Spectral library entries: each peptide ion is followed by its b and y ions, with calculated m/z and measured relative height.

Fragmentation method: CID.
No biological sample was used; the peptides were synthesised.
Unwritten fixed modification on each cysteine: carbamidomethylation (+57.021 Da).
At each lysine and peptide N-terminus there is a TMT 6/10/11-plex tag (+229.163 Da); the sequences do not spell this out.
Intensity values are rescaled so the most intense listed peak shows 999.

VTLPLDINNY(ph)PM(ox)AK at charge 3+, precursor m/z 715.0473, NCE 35
297.678,10 y3(2+) / 329.239,30 b1 / 346.204,589 y4(2+) / 376.276,490 y1 / 430.286,50 b2
447.313,160 y2 / 467.719,140 y5(2+) / 524.740,180 y6(2+) / 543.370,250 b3 / 581.762,290 y7(2+)
594.348,90 y3 / 638.304,120 y8(2+) / 640.423,599 b4 / 691.401,999 y4 / 695.817,210 y9(2+)
752.359,20 y10(2+) / 753.507,150 b5 / 800.886,50 y11(2+) / 857.428,30 y12(2+) / 868.534,250 b6
907.952,20 y13(2+) / 934.431,110 y5 / 981.618,280 b7 / 1048.474,40 y6 / 1095.661,170 b8
1162.516,30 y7 / 1209.704,20 b9 / 1275.601,10 y8 / 1452.734,160 b10

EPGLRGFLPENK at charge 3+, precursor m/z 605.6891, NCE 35
359.213,260 b1 / 376.276,70 y1 / 391.740,70 b5(2+) / 420.250,10 b6(2+) / 490.319,140 y2
493.785,60 b7(2+) / 513.287,20 b3 / 550.327,60 b8(2+) / 619.361,30 y3 / 626.371,40 b4
651.890,40 y9(2+) / 663.374,180 b10(2+) / 680.401,20 y10(2+) / 716.414,330 y4 / 720.396,160 b11(2+)
728.927,999 y11(2+) / 829.498,470 y5 / 1033.588,40 y7 / 1099.646,30 b8 / 1302.773,10 y9

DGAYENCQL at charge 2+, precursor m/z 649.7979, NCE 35
260.160,176 y2 / 345.197,157 b1 / 402.219,78 b2 / 420.191,255 y3 / 473.256,999 b3
534.234,607 y4 / 636.319,959 b4 / 663.277,196 y5 / 765.362,940 b5 / 826.340,235 y6
879.405,724 b6 / 897.377,157 y7 / 954.399,98 y8 / 1039.435,529 b7 / 1167.494,78 b8

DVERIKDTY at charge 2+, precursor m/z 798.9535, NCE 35
345.197,20 b1 / 512.803,20 y6(2+) / 573.308,40 b3 / 600.379,40 b6(2+) / 626.859,310 y8(2+)
657.893,999 b7(2+) / 708.417,60 b8(2+) / 729.409,20 b4 / 755.414,30 y4 / 868.498,20 y5
1024.599,30 y6 / 1252.710,20 y8

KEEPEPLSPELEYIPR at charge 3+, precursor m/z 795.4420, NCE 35
272.172,73 y2 / 294.218,97 b1(2+) / 358.739,244 b2(2+) / 385.256,24 y3 / 423.260,414 b3(2+)
471.787,292 b4(2+) / 508.774,122 y8(2+) / 536.308,999 b5(2+) / 548.319,292 y4 / 552.290,146 y9(2+)
584.834,439 b6(2+) / 587.428,292 b1 / 608.832,122 y10(2+) / 641.376,609 b7(2+) / 677.362,171 y5
684.892,609 b8(2+) / 716.471,195 b2 / 721.880,195 y12(2+) / 733.419,122 b9(2+) / 770.406,195 y13(2+)
797.940,49 b10(2+) / 845.513,292 b3 / 854.482,146 b11(2+) / 899.449,49 y15(2+) / 919.003,244 b12(2+)
919.488,292 y7 / 942.566,146 b4 / 1000.535,219 b13(2+) / 1016.541,828 y8 / 1057.077,97 b14(2+)
1071.609,414 b5 / 1103.573,414 y9 / 1105.604,292 b15(2+) / 1216.657,73 y10 / 1281.745,49 b7
1313.710,487 y11 / 1368.777,97 b8 / 1442.753,24 y12 / 1539.805,195 y13 / 1668.848,24 y14

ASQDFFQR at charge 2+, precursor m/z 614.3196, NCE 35
175.119,20 y1 / 301.207,70 b1 / 303.178,10 y2 / 388.239,40 b2 / 420.704,70 y6(2+)
450.246,20 y3 / 516.298,60 b3 / 597.314,909 y4 / 631.325,999 b4 / 712.341,30 y5
778.393,230 b5 / 840.400,30 y6 / 925.462,140 b6 / 927.432,120 y7 / 1053.520,120 b7

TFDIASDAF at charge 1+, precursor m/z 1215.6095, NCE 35
478.286,20 b2 / 593.313,480 b3 / 706.397,200 b4 / 777.434,230 b5 / 864.466,150 b6
979.493,999 b7 / 1050.531,589 b8

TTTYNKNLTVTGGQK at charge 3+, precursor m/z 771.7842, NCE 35
331.218,79 b1 / 376.276,174 y1 / 432.266,48 b2 / 504.334,48 y2 / 533.313,79 b3
561.356,174 y3 / 584.342,111 b6(2+) / 618.377,476 y4 / 641.364,634 b7(2+) / 696.377,79 b4
697.906,476 b8(2+) / 719.425,999 y5 / 748.430,476 b9(2+) / 752.467,79 y10(2+) / 797.964,317 b10(2+)
809.488,127 y11(2+) / 810.419,127 b5 / 818.493,365 y6 / 848.488,428 b11(2+) / 876.998,95 b12(2+)
891.020,127 y12(2+) / 905.509,111 b13(2+) / 919.541,380 y7 / 941.544,143 y13(2+) / 969.538,190 b14(2+)
992.067,301 y14(2+) / 1032.625,79 y8 / 1146.668,79 y9 / 1167.677,32 b6 / 1281.720,16 b7
1495.852,16 b9 / 1594.921,16 b10